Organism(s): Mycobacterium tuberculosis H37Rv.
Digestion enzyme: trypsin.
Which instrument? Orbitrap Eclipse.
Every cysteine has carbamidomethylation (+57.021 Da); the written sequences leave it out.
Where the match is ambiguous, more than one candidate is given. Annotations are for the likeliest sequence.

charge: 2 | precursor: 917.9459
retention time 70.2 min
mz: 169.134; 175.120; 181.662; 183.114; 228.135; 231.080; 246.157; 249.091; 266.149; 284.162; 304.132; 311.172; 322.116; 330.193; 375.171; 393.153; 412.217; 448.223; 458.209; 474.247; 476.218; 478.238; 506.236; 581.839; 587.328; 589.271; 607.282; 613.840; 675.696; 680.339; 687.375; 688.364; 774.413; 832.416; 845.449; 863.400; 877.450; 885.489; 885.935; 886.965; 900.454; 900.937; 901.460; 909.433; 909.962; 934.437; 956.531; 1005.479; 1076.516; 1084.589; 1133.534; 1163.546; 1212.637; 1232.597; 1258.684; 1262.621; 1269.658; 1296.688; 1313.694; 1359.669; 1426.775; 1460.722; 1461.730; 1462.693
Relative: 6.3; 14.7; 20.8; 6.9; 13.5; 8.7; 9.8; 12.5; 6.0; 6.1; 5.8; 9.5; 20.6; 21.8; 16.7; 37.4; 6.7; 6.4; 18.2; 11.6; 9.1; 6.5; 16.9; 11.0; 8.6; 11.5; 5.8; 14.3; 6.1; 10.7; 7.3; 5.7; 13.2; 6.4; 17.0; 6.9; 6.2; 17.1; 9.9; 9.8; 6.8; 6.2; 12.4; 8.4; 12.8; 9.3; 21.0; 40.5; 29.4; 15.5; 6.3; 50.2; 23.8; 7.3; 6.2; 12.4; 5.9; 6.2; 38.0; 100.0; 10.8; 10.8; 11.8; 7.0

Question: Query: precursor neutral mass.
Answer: The m/z less the proton mass (1.00728), all multiplied by 2, is 1833.877 Da.

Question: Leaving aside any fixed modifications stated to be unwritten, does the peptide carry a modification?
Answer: Yes, it bears oxidation on M4.

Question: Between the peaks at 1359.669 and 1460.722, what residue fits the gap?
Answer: The observed gap, 101.053, agrees with the residue mass of threonine (T), 101.048.

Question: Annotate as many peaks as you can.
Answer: 175.120 = y1 +R, 246.157 = y2 +A, 687.375 = y7, 774.413 = y8 +S, 845.449 = y9 +A, 1005.479 = y10 +C, 1076.516 = y11 +A, 1163.546 = y12 +S, 1262.621 = y13 +V, 1359.669 = y14 +P, 680.339 = y14^2, 1460.722 = y15 +T, 228.135 = b3 +AGV, 375.171 = b4 +M[Oxidation], 476.218 = b5 +T, 311.172 = b4-CH4SO, 412.217 = b5-CH4SO, 458.209 = b5-H2O, 448.223 = a5, 909.433 = prec-NH3^2, 231.080 = internal M[Oxidation]T-H2O, 249.091 = internal M[Oxidation]T, 266.149 = internal PVS-H2O, 284.162 = internal PVS, 304.132 = internal GVM[Oxidation], 1461.730 = y15 isotope

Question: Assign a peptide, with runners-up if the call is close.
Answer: AGVM[Oxidation]TPVSACASGAEAIAR - firm, 99%

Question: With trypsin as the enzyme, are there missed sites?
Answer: The peptide contains none.

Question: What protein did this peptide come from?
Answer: 3-oxoacyl-[acyl-carrier-protein] synthase 2 (kasB, P9WQD7), residues 161 to 179.